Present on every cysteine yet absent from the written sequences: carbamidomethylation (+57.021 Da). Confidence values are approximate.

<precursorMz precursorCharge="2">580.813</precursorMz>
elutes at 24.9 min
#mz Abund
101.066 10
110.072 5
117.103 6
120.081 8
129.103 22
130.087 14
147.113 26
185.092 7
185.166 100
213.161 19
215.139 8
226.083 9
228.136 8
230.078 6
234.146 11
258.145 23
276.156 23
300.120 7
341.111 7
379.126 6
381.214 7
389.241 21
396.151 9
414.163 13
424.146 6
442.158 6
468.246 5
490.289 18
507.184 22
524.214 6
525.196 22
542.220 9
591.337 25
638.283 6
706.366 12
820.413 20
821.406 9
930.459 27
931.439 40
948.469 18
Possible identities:
1) IVQNDTTLEK: almost certain
Formula: C49H85N13O19; Monoisotopic mass: 1159.6085 Da; Matched intensity: 69%; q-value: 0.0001; Protein match: Arginine deiminase (arcA, A0AA87TEY8); Neutral mass: 1159.611 Da
Ions assigned: 129.103: y(1)-H2O | 130.087: y(1)-NH3 | 147.113: y(1) | 185.166: a(2) | 213.161: b(2) | 215.139: int(TL) | 228.136: int(VQ) | 230.078: int(ND) | 258.145: y(2)-H2O | 276.156: y(2) | 389.241: y(3) | 490.289: y(4) | 591.337: y(5) | 706.366: y(6) | 820.413: y(7) | 930.459: y(8)-H2O | 931.439: y(8)-NH3 | 948.469: y(8)

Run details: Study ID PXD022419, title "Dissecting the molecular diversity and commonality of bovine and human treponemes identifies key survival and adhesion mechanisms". Sample conditions: organism: Treponema sp. T19; material: cell pellet. Proteolysis was carried out with trypsin. Which instrument? Q Exactive.